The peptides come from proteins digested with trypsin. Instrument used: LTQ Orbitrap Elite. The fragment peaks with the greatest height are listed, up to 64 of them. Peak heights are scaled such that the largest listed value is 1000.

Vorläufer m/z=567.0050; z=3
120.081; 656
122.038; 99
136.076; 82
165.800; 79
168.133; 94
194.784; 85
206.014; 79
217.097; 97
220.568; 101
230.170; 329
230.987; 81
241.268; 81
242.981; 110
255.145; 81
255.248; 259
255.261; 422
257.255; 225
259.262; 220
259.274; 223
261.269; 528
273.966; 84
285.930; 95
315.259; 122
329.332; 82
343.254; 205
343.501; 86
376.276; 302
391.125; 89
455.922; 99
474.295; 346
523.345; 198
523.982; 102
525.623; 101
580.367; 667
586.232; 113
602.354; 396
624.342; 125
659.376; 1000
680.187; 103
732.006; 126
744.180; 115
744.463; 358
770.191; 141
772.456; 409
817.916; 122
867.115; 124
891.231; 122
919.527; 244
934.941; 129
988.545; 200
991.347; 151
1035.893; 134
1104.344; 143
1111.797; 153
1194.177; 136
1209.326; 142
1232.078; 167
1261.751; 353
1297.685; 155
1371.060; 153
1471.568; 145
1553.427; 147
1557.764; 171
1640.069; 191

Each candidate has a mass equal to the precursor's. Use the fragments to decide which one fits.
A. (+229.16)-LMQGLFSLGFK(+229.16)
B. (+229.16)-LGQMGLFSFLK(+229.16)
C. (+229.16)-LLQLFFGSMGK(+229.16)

Answer A: (+229.16)-LMQGLFSLGFK(+229.16). b and y ions matched: 9 for A, 3 for B and 2 for C.

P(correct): 0.99
Peaks accounted for: b4 at 659.376, y3 at 580.367, immonium F at 120.081, b5 at 772.456, b3 at 602.354, a5 at 744.463, b2 at 474.295, intact tag at 230.170, y1 at 376.276, b6 at 919.527, b1 at 343.254, b7-H2O at 988.545, y2 at 523.345, a1 at 315.259